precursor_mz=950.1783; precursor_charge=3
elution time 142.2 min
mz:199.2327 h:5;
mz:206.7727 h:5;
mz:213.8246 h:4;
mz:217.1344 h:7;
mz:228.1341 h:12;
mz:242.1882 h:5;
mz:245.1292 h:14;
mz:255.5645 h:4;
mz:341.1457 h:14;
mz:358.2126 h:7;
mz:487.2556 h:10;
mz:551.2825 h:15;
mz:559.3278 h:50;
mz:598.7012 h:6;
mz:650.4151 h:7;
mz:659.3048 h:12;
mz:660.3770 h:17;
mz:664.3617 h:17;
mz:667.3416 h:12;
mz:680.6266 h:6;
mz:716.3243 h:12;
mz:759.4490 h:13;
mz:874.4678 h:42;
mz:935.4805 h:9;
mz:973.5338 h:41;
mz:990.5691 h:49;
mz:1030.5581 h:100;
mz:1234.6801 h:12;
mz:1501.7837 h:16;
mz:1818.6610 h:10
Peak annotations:
ion	m/z
y5	559.3278
y6	660.3770
y7	759.4490
y8	874.4678
y9	973.5338
y10	1030.5581
y15	1501.7837
b2	228.1341
b6	667.3416
b9	990.5691
b11	1234.6801
y2-H2O	242.1882
internal-PF-CO	217.1344
internal-PF	245.1292
internal-PEN	341.1457
internal-IPF	358.2126
internal-PFIE	487.2556
internal-PENPI	551.2825
internal-PFIEGD	659.3048
Candidates:
1. LNVPENPIIPFIEGDGIGVDVTPAMLK (0.90)
Modifications: none; Elemental formula: C130H210N30O39S; Precursor mass error: +1.4 ppm; Cleavages seen: 11 of 26; Stretches of unproven order: L1-N2, V3-N6, P7-I9, P10-F11, E13-I17, P23-K27

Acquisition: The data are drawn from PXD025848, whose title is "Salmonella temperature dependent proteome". The sample material stems from Salmonella enterica subsp. enterica serovar Typhimurium str. 14028S. Late-log cells lysed in 9.3 M urea; DTT reduction, iodoacetamide alkylation, LysC/trypsin digestion; nano-LC on PepMap C18 (50 cm, 180 min gradient) with Q Exactive Plus, data-dependent MS/MS, label-free quantification. The sample: strain: 14028s (NCTC 12023); genotype: wild type; material: whole cell lysate; treatment: growth temperature 20 °C; medium: LB medium. Digestion enzyme: trypsin.